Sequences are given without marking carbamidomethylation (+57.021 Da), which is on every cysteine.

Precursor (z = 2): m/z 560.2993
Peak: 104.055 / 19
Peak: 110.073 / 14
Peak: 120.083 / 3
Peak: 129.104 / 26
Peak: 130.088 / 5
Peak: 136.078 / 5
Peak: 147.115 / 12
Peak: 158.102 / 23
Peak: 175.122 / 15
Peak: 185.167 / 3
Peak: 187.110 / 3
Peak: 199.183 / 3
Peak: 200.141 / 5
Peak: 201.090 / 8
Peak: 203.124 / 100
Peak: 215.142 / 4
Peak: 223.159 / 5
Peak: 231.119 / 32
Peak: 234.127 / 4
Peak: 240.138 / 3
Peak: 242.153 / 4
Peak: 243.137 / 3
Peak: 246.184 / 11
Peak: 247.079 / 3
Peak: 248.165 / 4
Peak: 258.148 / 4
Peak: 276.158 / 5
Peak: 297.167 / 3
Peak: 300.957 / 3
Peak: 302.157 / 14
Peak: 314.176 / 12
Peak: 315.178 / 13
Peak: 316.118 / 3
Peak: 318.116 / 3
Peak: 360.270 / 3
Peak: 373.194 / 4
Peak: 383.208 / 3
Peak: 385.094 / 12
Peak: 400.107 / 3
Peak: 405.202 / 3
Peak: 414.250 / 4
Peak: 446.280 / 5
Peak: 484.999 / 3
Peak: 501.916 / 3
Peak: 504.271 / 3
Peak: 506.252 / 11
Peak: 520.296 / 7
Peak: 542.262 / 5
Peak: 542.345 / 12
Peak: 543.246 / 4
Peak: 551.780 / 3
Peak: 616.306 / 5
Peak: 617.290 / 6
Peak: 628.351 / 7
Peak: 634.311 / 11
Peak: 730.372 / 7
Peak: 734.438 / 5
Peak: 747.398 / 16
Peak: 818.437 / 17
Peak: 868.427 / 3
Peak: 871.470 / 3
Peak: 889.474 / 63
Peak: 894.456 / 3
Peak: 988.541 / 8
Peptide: MVAAIQTEEK
Confidence in the match: very strong, 99%
PTMs: none; Molecular formula: C47H82N12O17S; Theoretical neutral mass: 1118.5642 Da; Bonds covered: 9 of 9; Protein: Polyribonucleotide nucleotidyltransferase (pnp, A0AAW9JXG9); Residues: 253-262
Peak assignments:
- 104.055: immonium M
- 129.104: y1-H2O
- 130.088: y1-NH3
- 147.115: y1
- 203.124: a2
- 231.119: b2
- 242.153: IQ internal
- 258.148: y2-H2O
- 276.158: y2
- 302.157: b3
- 373.194: b4
- 405.202: y3
- 506.252: y4
- 551.780: precursor-NH3++
- 616.306: y5-H2O
- 617.290: y5-NH3
- 634.311: y5
- 730.372: y6-NH3
- 747.398: y6
- 818.437: y7
- 871.470: y8-H2O
- 889.474: y8
- 988.541: y9

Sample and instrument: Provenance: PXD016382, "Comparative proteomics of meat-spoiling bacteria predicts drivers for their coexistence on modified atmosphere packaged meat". The sample: material: bacterial cells; medium: meat simulation medium; time: exponential growth phase. Digestion was done with trypsin. Note that the data were acquired on Q Exactive HF-X with HCD fragmentation.